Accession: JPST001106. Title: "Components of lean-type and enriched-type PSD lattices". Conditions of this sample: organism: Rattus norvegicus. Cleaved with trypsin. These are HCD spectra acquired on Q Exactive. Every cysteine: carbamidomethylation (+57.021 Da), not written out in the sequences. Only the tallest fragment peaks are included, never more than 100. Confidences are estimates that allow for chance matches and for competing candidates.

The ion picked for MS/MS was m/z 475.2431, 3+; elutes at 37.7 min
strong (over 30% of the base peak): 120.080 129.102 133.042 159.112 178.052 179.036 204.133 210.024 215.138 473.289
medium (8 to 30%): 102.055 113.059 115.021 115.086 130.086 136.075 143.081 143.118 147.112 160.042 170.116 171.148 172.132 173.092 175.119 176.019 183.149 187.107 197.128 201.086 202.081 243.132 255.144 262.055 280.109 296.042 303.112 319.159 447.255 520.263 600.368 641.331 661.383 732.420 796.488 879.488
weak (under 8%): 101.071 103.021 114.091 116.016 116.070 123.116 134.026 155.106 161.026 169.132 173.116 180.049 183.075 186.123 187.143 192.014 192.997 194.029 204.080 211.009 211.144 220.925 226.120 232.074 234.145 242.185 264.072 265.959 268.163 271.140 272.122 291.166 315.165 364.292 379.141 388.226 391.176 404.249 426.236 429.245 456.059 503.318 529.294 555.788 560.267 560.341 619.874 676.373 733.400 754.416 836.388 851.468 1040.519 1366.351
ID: IEAACFATIKDGK (0.99)
Modifications: only the fixed ones; Elemental formula: C62H102N16O20S; Theoretical neutral mass: 1422.7177 Da; Precursor mass error: -7.2 ppm; Bonds covered: 10 of 12; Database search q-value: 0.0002; Stretches of unproven order: I1-E2
Fragment assignments: 102.055 E immonium | 120.080 F immonium | 129.102 y1-H2O | 130.086 y1-NH3 | 133.042 C(cam) immonium | 147.112 y1 | 186.123 y2-H2O | 187.107 y2-NH3 | 204.133 y2 | 215.138 a2 | 243.132 b2 | 272.122 internal-EAA | 303.112 internal-AAC | 319.159 y3 | 379.141 internal-ACF | 429.245 y4-H2O | 447.255 y4 | 520.263 y9 2+ | 560.341 y5 | 661.383 y6 | 732.420 y7 | 879.488 y8
Apparently also in the isolation window: SVSNLKPVPVIGSK (3+), giving 234.145 y2 | 291.166 y3 | 404.249 y4 | 503.318 y5 | 600.368 y6 | 796.488 y8